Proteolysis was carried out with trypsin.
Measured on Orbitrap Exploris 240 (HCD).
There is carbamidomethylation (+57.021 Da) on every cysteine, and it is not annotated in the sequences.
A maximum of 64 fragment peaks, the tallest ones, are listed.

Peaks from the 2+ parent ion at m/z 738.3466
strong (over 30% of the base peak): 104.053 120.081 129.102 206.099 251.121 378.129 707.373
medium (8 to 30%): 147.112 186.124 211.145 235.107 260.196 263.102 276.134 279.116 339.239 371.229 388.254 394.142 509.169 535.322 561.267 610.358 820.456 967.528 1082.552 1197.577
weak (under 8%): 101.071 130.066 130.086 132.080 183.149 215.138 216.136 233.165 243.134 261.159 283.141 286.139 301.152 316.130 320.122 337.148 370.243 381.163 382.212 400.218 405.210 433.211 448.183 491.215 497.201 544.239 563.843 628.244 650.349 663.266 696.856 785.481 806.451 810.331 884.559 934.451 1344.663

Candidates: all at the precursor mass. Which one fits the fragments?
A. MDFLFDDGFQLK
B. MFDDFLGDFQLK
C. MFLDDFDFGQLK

Pick B, MFDDFLGDFQLK. For the b and y ions, the match counts are 8 for A, 13 for B and 7 for C.

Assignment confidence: confident, 99%
Peak assignments: imm Q (101.071); imm M (104.053); imm F (120.081); y1-H2O (129.102); y1-NH3 (130.086); y1 (147.112); int FL-CO (233.165); int FD-CO (235.107); a2 (251.121); y2 (260.196); int FL (261.159); int FD (263.102); int FQ (276.134); b2 (279.116); int LGD (286.139); int GDF (320.122); y3-H2O (370.243); y3-NH3 (371.229); int FDD (378.129); y3 (388.254); b3 (394.142); int GDFQ (448.183); int DDFL (491.215); b4 (509.169); y4 (535.322); y5 (650.349); y6 (707.373); y7 (820.456); y8 (967.528); y9 (1082.552); y10 (1197.577)